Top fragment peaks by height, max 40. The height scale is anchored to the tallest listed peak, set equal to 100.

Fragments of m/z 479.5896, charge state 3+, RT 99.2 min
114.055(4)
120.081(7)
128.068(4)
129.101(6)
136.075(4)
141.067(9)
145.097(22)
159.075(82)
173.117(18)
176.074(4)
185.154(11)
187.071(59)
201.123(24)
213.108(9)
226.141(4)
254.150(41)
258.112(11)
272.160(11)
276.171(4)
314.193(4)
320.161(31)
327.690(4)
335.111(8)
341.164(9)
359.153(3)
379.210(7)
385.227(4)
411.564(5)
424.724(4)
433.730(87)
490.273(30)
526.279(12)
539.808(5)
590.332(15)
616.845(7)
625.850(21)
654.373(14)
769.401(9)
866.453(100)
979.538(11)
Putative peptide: DAATVIPDKFFGR, probability 99%
Mods: none
Theoretical neutral mass: 1435.7460 Da
Precursor mass error: +0.7 ppm
Bond coverage: 9 of 12
Taxon: Heligmosomoides polygyrus
Order not fixed by the main ion series: D1-A2, F11-R13
Peak assignments: imm. F at 120.081, a2 at 159.075, b2 at 187.071, internal TV at 201.123, internal ATV-H2O at 254.150, b3 at 258.112, internal ATV at 272.160, internal KF at 276.171, y5^2+ at 327.690, b4 at 359.153, y3 at 379.210, y7-H2O^2+ at 424.724, y7^2+ at 433.730, y8^2+ at 490.273, y4 at 526.279, y9^2+ at 539.808, y10^2+ at 590.332, y11-H2O^2+ at 616.845, y11^2+ at 625.850, y5 at 654.373, y6 at 769.401, y7 at 866.453, y8 at 979.538

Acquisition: The sample analysed here came from Heligmosomoides polygyrus bakeri. Digestion enzyme: trypsin. Mass spectrometer: LTQ Orbitrap Elite.